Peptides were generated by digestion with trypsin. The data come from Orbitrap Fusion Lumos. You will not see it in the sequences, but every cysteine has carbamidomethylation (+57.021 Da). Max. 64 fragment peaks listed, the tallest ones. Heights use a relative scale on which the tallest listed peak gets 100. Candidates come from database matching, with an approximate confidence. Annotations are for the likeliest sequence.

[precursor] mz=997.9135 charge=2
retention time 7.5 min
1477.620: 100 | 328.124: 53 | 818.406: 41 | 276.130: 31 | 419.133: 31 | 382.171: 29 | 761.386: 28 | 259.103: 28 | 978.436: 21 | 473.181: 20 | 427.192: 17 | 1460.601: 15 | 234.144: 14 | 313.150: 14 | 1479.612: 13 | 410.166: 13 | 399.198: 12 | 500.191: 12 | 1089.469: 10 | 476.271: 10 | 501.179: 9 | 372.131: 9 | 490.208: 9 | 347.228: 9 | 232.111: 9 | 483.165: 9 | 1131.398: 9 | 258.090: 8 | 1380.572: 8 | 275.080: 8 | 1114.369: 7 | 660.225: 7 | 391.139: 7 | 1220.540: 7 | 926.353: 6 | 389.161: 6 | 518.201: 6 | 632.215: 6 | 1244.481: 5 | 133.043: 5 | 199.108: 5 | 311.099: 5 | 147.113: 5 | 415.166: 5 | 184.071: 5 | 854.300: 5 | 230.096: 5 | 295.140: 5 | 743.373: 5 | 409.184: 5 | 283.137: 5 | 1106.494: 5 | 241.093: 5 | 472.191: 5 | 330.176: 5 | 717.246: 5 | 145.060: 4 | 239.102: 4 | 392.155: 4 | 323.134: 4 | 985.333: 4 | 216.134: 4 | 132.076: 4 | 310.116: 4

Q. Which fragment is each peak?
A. 147.11 [y1] | 234.14 [y2] | 347.23 [y3] | 476.27 [y4] | 761.39 [y7] | 818.41 [y8] | 978.44 [y9] | 1106.49 [y10] | 1220.54 [y11] | 1380.57 [y12] | 1477.62 [y13] | 145.06 [b2] | 259.10 [b3] | 419.13 [b4] | 518.20 [b5] | 216.13 [y2-H2O] | 743.37 [y7-H2O] | 1089.47 [y10-NH3] | 1460.60 [y13-NH3] | 241.09 [b3-H2O] | 500.19 [b5-H2O] | 501.18 [b5-NH3] | 391.14 [a4] | 490.21 [a5] | 230.10 [internal PC-CO] | 258.09 [internal PC] | 275.08 [internal NC] | 372.13 [internal PCN] | 415.17 [internal PGME] | 660.23 [internal PCNQC] | 717.25 [internal PCNQCG] | 133.04 [immonium C(cam)]

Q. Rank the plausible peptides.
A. SGNCVPCNQCGPGMELSK (confidence 0.99)

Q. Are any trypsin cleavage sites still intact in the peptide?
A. Count: 0.

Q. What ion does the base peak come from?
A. The m/z 1477.620 peak is y13, meaning the last 13 residues (PCNQCGPGMELSK), charge 1+.

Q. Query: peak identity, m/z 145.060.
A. The signal at m/z 145.060 is annotated b2: the first 2 residues (SG), charge 1+.